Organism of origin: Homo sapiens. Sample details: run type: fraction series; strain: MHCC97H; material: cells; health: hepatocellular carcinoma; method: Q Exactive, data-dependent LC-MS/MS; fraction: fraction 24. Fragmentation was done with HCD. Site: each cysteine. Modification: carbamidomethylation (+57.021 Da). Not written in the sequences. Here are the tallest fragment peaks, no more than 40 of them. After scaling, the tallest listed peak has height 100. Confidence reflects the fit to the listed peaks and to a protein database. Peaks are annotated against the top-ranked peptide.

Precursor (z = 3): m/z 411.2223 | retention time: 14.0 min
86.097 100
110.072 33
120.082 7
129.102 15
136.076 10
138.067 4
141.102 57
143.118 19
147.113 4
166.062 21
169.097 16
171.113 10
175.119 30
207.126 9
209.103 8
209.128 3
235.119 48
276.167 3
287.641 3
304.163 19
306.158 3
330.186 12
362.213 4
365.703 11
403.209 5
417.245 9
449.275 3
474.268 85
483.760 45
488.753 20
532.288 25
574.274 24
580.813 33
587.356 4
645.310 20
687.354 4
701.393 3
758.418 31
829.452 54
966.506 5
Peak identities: {"y1": 175.119, "y2": 304.163, "y3": 417.245, "y3²⁺": 209.128, "y4": 474.268, "y5": 587.356, "y7": 701.393, "y8": 758.418, "y9": 829.452, "y10": 966.506, "y10²⁺": 483.760, "y11²⁺": 532.288, "y12²⁺": 580.813, "b2": 169.097, "b4": 403.209, "b8": 645.310, "a2": 141.102, "internal GI-CO": 143.118, "internal GI": 171.113, "internal PH-CO": 207.126, "internal HA": 209.103, "internal PH": 235.119, "internal PHA": 306.158, "imm. L/I": 86.097, "imm. H": 110.072}
Rank 1: APPHAGGGIGLER
Estimated confidence: almost certain, 99%
PTMs: none
Formula: C53H86N18O16
Calculated monoisotopic mass: 1230.6469 Da
Cleavages seen: 11 of 12
Protein: Aspartate--tRNA ligase, cytoplasmic (DARS1, P14868)
Position in protein: 463-475
Organism: Homo sapiens